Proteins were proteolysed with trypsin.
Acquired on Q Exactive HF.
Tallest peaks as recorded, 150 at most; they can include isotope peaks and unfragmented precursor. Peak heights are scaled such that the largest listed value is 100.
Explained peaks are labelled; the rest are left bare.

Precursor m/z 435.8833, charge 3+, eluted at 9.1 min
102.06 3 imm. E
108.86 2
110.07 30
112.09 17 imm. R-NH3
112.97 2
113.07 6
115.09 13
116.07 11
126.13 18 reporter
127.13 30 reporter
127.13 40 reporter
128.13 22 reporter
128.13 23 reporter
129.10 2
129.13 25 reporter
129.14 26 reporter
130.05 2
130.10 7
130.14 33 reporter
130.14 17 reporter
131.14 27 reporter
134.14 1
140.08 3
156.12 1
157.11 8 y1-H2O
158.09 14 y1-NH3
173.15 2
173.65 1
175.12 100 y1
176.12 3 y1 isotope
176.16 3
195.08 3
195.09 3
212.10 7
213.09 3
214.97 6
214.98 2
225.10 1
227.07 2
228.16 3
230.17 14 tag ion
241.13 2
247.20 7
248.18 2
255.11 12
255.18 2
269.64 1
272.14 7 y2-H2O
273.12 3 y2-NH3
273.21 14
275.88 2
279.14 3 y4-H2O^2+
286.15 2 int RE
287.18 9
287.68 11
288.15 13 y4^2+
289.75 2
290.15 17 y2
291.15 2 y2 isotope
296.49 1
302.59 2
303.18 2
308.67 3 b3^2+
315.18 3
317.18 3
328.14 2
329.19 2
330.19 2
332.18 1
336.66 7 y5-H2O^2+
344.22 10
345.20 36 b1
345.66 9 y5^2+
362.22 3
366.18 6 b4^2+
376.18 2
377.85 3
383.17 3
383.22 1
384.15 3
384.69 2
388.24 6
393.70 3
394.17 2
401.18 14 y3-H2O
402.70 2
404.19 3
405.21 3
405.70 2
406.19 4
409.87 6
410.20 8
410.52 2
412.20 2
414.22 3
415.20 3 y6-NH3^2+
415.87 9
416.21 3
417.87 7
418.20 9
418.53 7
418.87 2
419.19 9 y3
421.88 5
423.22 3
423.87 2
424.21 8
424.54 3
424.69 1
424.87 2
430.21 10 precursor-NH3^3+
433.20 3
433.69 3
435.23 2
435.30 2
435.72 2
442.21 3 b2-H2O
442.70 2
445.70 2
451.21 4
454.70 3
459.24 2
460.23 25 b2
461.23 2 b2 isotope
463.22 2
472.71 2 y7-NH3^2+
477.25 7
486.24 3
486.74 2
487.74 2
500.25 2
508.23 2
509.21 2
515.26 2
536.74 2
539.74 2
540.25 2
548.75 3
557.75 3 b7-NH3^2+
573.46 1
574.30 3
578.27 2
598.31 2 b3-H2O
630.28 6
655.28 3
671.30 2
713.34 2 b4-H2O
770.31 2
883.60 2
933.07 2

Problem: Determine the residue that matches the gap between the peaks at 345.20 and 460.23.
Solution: They sit 115.03 apart, and that matches aspartate (D) (residue mass 115.03).

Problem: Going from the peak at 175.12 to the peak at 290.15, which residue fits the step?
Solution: The separation is 115.03, consistent with aspartate (D) at residue mass 115.03.

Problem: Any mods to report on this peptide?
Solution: Yes, record a TMT 6/10/11-plex tag on the N-terminus.

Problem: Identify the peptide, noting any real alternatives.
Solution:
  (tmt)-DDRDREDR, 0.99

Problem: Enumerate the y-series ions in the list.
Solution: y1, y2, y3, y4 and y5.

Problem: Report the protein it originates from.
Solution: Eukaryotic translation initiation factor 3 subunit A (Eif3a, P23116), residues 1227 to 1234.

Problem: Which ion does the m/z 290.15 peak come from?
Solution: The ion y2 accounts for m/z 290.15: the last 2 residues (DR), charge 1+.